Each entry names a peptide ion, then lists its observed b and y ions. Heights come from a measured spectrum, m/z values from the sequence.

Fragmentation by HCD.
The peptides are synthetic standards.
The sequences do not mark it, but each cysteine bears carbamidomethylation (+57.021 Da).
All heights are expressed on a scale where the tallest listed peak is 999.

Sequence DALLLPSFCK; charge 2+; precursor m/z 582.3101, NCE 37
147.113 140 y1
187.071 460 b2
300.155 839 b3
307.143 380 y2
319.652 20 y5^2
413.239 140 b4
454.212 140 y3
541.244 160 y4
638.297 999 y5
751.381 350 y6
864.465 90 y7

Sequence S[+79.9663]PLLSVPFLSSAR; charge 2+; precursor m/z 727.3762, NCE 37
175.119 100 y1
246.156 20 y2
265.058 60 b2
333.188 20 y3
378.142 589 b3
389.216 10 y7^2
420.220 50 y4
491.227 20 b4
533.304 30 y5
680.373 40 y6
777.425 999 y7
876.494 230 y8
963.526 949 y9
1076.610 769 y10
1189.694 60 y11

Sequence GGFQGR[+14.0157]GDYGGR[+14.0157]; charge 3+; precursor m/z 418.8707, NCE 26
115.050 30 b2
189.135 10 y1
262.119 40 b3
303.178 60 y3
404.707 20 y7^2
433.217 899 y8^2
466.241 90 y4
497.247 999 y9^2
570.781 270 y10^2
599.292 10 y11^2
638.289 30 y6

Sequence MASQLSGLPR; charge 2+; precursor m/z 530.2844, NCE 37
175.119 110 y1
203.085 340 b2
272.172 240 y2
290.117 70 b3
385.256 30 y3
418.175 40 b4
442.277 270 y4
529.309 999 y5
642.393 709 y6
770.452 200 y7
857.484 619 y8
928.521 260 y9

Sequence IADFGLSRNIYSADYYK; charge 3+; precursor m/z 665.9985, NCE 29
147.113 90 y1
185.128 260 b2
300.155 200 b3
310.176 140 y2
473.239 130 y3
487.756 40 b9^2
504.245 20 b5
544.298 20 b10^2
588.266 40 y4
646.817 20 y10^2
659.304 40 y5
690.333 100 y11^2
746.336 120 y6
746.875 70 y12^2
775.386 430 y13^2
848.920 450 y14^2
906.434 999 y15^2
909.399 130 y7
941.952 729 y16^2
974.505 60 b9
1022.483 10 y8
1087.589 20 b10

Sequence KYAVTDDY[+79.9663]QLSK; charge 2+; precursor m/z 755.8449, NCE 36
147.113 341 y1
234.145 707 y2
292.166 292 b2
347.229 292 y3
363.203 317 b3
462.271 292 b4
475.287 219 y4
518.705 49 b8^2
563.319 73 b5
678.346 98 b6
718.317 414 y5
793.373 195 b7
833.344 366 y6
948.371 366 y7
1036.402 195 b8
1049.419 999 y8
1148.487 414 y9
1164.461 244 b9
1219.524 658 y10
1277.545 49 b10
1364.577 73 b11
1382.588 268 y11

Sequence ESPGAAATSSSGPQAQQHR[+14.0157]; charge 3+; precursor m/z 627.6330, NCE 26
217.082 118 b2
468.244 59 y8^2
511.760 59 y9^2
555.276 118 y10^2
582.311 59 y4
598.792 235 y11^2
649.316 587 y12^2
684.834 881 y13^2
720.353 999 y14^2
755.871 235 y15^2
784.382 352 y16^2
832.909 705 y17^2

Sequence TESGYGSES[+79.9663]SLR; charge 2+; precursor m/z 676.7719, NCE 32
175.119 490 y1
231.098 999 b2
288.203 380 y2
318.130 140 b3
375.151 50 b4
542.233 130 y4
758.308 150 y6
815.329 589 y7
978.393 110 y8
1035.414 140 y9
1122.446 410 y10

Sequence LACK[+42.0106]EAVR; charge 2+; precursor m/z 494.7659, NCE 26
175.119 130 y1
185.128 270 b2
274.187 70 y2
345.159 100 b3
345.224 120 y3
402.705 999 y6^2
438.224 360 y7^2
474.267 280 y4
515.265 20 b4
644.373 390 y5
715.344 30 b6
804.403 859 y6
814.413 30 b7
875.440 370 y7

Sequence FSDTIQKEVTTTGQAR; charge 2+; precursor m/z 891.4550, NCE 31
175.119 111 y1
431.236 111 y4
451.182 444 b4
532.284 222 y5
564.266 222 b5
633.331 222 y6
666.367 111 y12^2
692.325 111 b6
716.891 333 y13^2
734.379 555 y7
774.405 222 y14^2
817.921 111 y15^2
833.448 555 y8
949.463 222 b8
962.490 999 y9
1048.531 111 b9
1090.585 777 y10
1218.644 777 y11